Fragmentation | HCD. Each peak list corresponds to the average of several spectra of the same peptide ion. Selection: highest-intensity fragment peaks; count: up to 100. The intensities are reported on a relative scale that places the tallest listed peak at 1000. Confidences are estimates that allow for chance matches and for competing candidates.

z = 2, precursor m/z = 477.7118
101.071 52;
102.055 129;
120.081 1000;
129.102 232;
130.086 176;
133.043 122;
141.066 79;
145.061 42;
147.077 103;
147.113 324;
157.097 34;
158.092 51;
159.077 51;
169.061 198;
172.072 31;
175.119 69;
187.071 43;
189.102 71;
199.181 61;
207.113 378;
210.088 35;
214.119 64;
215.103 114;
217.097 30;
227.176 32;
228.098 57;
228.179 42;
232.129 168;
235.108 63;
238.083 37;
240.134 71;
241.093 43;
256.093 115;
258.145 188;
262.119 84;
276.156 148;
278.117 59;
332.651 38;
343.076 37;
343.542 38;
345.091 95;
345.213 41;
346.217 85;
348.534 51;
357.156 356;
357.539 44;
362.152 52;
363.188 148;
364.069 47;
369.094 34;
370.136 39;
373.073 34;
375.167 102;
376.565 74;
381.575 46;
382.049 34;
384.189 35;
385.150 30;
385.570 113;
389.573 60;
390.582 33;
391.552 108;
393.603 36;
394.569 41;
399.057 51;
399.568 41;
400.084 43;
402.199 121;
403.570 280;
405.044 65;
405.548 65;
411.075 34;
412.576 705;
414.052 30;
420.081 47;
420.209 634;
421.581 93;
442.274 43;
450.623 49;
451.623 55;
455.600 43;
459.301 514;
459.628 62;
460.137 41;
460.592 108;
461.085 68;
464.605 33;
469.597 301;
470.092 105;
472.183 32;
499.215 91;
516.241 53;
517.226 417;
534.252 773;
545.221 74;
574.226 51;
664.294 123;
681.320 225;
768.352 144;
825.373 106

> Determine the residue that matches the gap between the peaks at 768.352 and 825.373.
Peak-to-peak difference 57.021; matches glycine (G), residue mass 57.021.

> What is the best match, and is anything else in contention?
EGSFNGSEK
Certainty: near certain

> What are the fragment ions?
y1 +K 147.11; y2 +E 276.16; y3 +S 363.19; y4 +G 420.21; y5 +N 534.25; y6 +F 681.32; y7 +S 768.35; y8 +G 825.37; b2 +EG 187.07; y1-H2O 129.10; y1-NH3 130.09; y2-H2O 258.15; y4-H2O 402.20; y5-H2O 516.24; y5-NH3 517.23; y6-NH3 664.29; y6-NH3²⁺ 332.65; b2-H2O 169.06; b3-H2O 256.09; b6-H2O 574.23; a1 102.06; a2 159.08; GS internal 145.06; NG internal 172.07; SF-CO internal 207.11; SF-H2O internal 217.10; SF internal 235.11; FN internal 262.12; imm. F 120.08

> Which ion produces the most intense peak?
What appears at m/z 120.081 is imm. F, namely the immonium ion of phenylalanine.